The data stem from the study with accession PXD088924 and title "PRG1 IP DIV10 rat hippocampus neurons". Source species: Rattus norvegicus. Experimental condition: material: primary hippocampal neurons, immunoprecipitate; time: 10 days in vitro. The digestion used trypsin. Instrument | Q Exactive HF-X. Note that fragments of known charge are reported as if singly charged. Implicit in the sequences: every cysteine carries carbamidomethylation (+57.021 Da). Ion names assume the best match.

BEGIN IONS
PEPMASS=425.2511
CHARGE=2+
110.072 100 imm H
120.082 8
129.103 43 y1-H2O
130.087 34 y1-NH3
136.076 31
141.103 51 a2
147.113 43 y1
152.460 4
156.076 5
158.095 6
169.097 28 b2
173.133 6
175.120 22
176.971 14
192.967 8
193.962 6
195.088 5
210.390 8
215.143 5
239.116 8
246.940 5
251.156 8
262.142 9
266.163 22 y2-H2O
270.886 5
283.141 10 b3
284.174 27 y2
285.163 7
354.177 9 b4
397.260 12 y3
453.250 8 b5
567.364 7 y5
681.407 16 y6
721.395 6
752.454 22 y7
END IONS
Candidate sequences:
1) PANAVLHK | firm
Elemental formula: C38H64N12O10; Theoretical neutral mass: 848.4868 Da; Matched intensity: 71%; Bond coverage: 7 of 7; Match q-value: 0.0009; Order not fixed by the main ion series: none